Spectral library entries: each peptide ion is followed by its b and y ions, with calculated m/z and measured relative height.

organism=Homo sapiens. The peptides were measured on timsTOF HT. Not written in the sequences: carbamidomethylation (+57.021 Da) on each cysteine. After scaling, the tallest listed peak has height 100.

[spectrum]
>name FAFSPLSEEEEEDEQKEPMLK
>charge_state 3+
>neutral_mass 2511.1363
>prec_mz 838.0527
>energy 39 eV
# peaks
219.11 : 61 = b2
366.18 : 86 = b3
453.21 : 60 = b4
488.29 : 33 = y4
550.27 : 30 = b5
559.28 : 32 = y9^2
617.33 : 46 = y5
623.80 : 24 = y10^2
663.35 : 23 = b6
688.32 : 79 = y11^2
745.43 : 17 = y6
752.85 : 42 = y12^2
873.49 : 41 = y7
879.42 : 33 = b8
881.89 : 29 = y14^2
925.40 : 80 = y15^2
981.95 : 56 = y16^2
1002.53 : 58 = y8
1030.47 : 100 = y17^2
1073.99 : 48 = y18^2
1117.56 : 32 = y9
1147.52 : 51 = y19^2
1183.04 : 53 = y20^2
1183.52 : 43 = b20^2
1246.60 : 37 = y10
1504.68 : 41 = y12
1633.73 : 34 = y13

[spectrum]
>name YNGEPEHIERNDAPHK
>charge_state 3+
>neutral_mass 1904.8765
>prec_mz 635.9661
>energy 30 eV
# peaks
278.11 : 37 = b2
284.17 : 97 = y2
464.18 : 100 = b4
608.81 : 51 = y10^2
721.86 : 94 = y12^2
727.82 : 86 = b12^2
811.86 : 100 = b14^2
814.89 : 66 = y14^2
871.91 : 71 = y15^2
966.48 : 81 = y8

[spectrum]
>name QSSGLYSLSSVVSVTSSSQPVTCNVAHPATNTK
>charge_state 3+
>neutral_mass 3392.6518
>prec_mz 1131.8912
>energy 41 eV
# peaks
473.24 : 100 = b5
631.34 : 100 = y6
906.44 : 41 = y17^2
938.51 : 52 = y9
1000.48 : 95 = y19^2
1010.48 : 23 = b10
1052.55 : 77 = y10
1109.55 : 41 = b11
1208.62 : 45 = b12
1236.11 : 51 = y24^2
1279.63 : 41 = y25^2
1379.69 : 44 = y27^2
1461.22 : 66 = y28^2
1495.76 : 47 = b15
1516.74 : 93 = b30^2

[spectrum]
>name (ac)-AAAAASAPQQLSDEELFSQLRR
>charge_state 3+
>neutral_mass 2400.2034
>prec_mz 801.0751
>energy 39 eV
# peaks
256.13 : 55 = b3
327.17 : 50 = b4
398.20 : 56 = b5
485.24 : 100 = b6
556.27 : 62 = b7
919.55 : 89 = y7
923.48 : 75 = y15^2
958.99 : 100 = y16^2
1002.51 : 82 = y17^2
1038.03 : 100 = y18^2
1073.55 : 88 = y19^2
1109.56 : 87 = b12

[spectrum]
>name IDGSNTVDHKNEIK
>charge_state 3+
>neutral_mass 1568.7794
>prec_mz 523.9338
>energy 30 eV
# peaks
389.24 : 35 = y3
631.38 : 48 = y5
728.85 : 100 = y13^2
768.44 : 24 = y6
982.53 : 50 = y8
1284.65 : 42 = y11

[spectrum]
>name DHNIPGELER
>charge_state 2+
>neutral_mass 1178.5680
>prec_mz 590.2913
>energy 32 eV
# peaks
253.09 : 27 = b2
367.14 : 100 = b3
480.22 : 26 = b4
603.31 : 16 = y5
700.36 : 18 = y6
763.34 : 20 = b7
813.45 : 23 = y7
927.49 : 42 = y8

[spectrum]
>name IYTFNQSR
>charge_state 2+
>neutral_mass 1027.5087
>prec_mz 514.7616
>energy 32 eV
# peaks
262.15 : 60 = y2
277.15 : 54 = b2
378.20 : 100 = b3
390.21 : 54 = y3
504.25 : 20 = y4
651.32 : 28 = y5
752.37 : 41 = y6
915.43 : 21 = y7

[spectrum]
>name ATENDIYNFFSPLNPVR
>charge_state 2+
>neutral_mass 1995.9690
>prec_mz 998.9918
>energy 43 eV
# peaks
371.24 : 100 = y3
416.18 : 60 = b4
485.28 : 83 = y4
531.20 : 99 = b5
644.29 : 79 = b6
695.42 : 86 = y6
782.45 : 36 = y7
807.35 : 42 = b7
921.39 : 36 = b8
929.52 : 52 = y8
1068.46 : 99 = b9
1076.59 : 33 = y9
1190.63 : 71 = y10
1215.53 : 43 = b10
1353.69 : 79 = y11

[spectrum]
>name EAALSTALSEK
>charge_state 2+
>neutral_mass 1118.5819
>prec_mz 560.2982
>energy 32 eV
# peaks
201.09 : 84 = b2
272.12 : 100 = b3
363.19 : 79 = y3
385.21 : 36 = b4
476.27 : 45 = y4
547.31 : 41 = y5
648.36 : 86 = y6
735.39 : 63 = y7
848.47 : 25 = y8
919.51 : 54 = y9

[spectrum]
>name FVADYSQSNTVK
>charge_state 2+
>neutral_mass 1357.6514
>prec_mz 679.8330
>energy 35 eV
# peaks
247.14 : 29 = b2
347.23 : 66 = y3
461.27 : 100 = y4
763.39 : 35 = y7
926.46 : 38 = y8
1041.48 : 72 = y9
1112.52 : 55 = y10
1211.59 : 35 = y11

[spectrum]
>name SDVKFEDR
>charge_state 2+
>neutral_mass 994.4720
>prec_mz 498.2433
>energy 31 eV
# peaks
302.13 : 100 = b3
419.19 : 72 = y3
566.26 : 86 = y4
694.35 : 24 = y5
793.42 : 100 = y6

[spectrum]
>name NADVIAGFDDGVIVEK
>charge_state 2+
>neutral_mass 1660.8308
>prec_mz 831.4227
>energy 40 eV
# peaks
301.11 : 82 = b3
400.18 : 100 = b4
488.31 : 77 = y4
513.27 : 64 = b5
584.30 : 54 = b6
759.42 : 77 = y7
874.45 : 32 = y8
1021.52 : 46 = y9
1078.54 : 30 = y10
1149.58 : 32 = y11
1262.66 : 43 = y12
1361.73 : 32 = y13

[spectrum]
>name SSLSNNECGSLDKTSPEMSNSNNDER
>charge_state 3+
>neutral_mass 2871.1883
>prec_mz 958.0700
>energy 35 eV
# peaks
646.76 : 72 = y11^2
647.27 : 42 = y5
734.31 : 49 = y6
790.85 : 95 = b15^2
848.35 : 68 = y7
935.38 : 50 = y8
1192.49 : 41 = y21^2
1249.51 : 100 = y22^2
1292.52 : 61 = y11

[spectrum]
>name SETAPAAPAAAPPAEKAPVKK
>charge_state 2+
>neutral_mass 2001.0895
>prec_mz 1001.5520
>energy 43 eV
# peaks
542.37 : 100 = y5
867.42 : 39 = b10
967.59 : 63 = y9
1064.65 : 43 = y10
1203.60 : 52 = b14
1277.76 : 26 = y13
1374.81 : 47 = y14